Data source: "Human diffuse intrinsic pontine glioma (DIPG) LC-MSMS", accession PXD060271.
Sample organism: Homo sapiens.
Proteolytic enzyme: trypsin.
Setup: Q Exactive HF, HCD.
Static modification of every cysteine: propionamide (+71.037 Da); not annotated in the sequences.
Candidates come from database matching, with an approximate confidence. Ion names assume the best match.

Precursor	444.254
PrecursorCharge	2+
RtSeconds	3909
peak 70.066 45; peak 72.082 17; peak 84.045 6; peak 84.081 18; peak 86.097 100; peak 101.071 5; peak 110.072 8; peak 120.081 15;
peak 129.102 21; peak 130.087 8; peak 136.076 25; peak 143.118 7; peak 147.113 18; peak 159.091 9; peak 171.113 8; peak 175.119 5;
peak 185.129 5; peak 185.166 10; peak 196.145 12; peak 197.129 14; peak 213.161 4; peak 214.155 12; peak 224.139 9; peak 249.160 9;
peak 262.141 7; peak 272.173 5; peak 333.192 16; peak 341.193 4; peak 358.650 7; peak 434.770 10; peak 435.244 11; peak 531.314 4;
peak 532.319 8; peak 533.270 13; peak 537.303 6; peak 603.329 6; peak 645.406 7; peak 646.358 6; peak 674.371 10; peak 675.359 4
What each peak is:
m/z 86.097: imm(L/I)
m/z 129.102: y1-H2O
m/z 147.113: y1
m/z 84.081: imm(K-NH3)
m/z 333.192: y2
m/z 533.270: y4
m/z 214.155: a2
m/z 435.244: precursor-H2O^2
m/z 224.139: b2-H2O
m/z 159.091: imm(W)
m/z 130.087: y1-NH3
m/z 84.045: imm(E-H2O)
m/z 646.358: y5
m/z 537.303: b5-H2O
m/z 101.071: a1
m/z 185.129: int(IA)
Proposed sequence: QLIAEWK (0.98)
Elemental formula: C42H66N10O11
Theoretical neutral mass: 886.4913 Da
Bond coverage: 4 of 6
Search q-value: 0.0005
Taxon: Homo sapiens
Order not shown by the fragments: Q1-L2, A4-E5